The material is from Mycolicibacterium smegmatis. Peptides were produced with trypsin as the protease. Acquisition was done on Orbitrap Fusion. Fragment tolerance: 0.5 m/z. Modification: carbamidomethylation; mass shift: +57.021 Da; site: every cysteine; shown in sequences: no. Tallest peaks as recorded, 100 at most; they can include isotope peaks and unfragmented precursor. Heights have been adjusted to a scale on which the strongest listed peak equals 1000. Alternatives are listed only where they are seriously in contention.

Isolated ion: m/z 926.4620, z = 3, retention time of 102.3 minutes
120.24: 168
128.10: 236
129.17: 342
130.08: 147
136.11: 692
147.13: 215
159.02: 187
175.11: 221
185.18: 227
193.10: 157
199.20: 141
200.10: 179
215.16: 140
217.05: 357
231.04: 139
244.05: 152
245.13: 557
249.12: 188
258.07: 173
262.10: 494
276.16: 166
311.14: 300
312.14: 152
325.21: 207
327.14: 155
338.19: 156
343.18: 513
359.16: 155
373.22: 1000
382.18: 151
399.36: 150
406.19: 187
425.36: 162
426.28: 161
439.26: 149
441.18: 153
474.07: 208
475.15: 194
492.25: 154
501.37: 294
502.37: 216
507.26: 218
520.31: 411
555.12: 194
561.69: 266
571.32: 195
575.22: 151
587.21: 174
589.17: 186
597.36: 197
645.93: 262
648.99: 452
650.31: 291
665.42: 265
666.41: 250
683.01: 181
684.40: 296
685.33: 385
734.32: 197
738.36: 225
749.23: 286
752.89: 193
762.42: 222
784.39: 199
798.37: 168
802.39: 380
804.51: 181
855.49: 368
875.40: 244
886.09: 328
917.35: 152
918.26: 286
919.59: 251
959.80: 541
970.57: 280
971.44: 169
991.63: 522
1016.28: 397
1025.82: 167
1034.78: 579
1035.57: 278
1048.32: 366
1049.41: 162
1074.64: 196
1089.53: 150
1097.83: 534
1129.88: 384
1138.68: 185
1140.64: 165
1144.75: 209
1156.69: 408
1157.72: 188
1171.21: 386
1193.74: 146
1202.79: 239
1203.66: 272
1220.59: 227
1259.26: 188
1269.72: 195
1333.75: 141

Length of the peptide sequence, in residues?
25 amino acid residues.

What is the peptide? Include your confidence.
  DEQFYLFGLGHHISVDGLGM[Oxidation]ALVSR, 99%

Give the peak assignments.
{"175.11": "y(1)", "262.10": "y(2)", "919.59": "y(9)", "1333.75": "y(13)", "804.51": "y(15)++", "918.26": "y(18)++", "991.63": "y(19)++", "1048.32": "y(20)++", "1129.88": "y(21)++", "245.13": "b(2)", "373.22": "b(3)", "520.31": "b(4)", "217.05": "a(2)", "492.25": "a(4)", "1034.78": "y(10) or b(19)-H2O++", "120.24": "imm. F", "136.11": "imm. Y"}

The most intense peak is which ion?
Assignment for m/z 373.22: b(3), i.e. the first 3 residues (DEQ), charge 1+.

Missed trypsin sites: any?
There are none.

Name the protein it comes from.
Non-ribosomal peptide synthetase (mps1, Q3L892), residues 127 to 151 (shared; other genes: 1).